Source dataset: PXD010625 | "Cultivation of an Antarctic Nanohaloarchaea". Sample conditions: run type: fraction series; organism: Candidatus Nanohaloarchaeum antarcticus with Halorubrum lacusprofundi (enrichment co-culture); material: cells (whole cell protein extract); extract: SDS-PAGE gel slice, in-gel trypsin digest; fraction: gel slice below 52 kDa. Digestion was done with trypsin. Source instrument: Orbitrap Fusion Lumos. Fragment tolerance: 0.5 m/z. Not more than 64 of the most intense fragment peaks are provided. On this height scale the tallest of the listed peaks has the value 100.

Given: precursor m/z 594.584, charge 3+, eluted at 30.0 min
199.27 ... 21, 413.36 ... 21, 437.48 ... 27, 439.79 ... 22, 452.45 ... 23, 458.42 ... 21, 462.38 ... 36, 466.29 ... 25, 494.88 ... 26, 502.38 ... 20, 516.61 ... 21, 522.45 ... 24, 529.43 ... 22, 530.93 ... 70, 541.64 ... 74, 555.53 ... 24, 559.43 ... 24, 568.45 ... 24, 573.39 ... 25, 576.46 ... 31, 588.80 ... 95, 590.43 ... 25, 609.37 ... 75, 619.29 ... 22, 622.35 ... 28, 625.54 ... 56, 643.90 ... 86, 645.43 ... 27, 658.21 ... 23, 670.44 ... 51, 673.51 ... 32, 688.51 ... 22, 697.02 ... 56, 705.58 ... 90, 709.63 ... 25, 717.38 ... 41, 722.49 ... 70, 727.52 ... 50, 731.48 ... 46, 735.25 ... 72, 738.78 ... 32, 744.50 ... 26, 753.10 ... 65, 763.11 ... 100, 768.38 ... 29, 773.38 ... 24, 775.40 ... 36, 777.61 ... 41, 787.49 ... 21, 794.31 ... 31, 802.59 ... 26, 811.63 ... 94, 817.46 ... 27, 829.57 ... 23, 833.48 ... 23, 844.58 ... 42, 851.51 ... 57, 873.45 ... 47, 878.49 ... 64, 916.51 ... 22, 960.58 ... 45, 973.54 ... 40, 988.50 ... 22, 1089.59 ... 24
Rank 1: C(+57.02)PDC(+57.02)GGFHEIFGSGGGK - 99%
PTMs: carbamidomethylation on C1 and carbamidomethylation on C4
Elemental formula: C75H108N22O25S2
Explained intensity: 41%
Bonds covered: 11 of 16
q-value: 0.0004
Order not fixed by the main ion series: G12-K17
Peaks accounted for: 462.38: y6; 466.29: b8 2+; 494.88: y10 2+; 530.93: b9 2+; 541.64: y16 3+; 559.43: y11-H2O 2+; 568.45: y11 2+; 588.80: p-H2O 3+; 590.43: b5; 609.37: y7; 619.29: a6; 625.54: y13 2+; 705.58: y14 2+; 722.49: y8; 763.11: y15 2+; 794.31: b7; 802.59: y16-H2O 2+; 811.63: y16 2+; 851.51: y9; 988.50: y10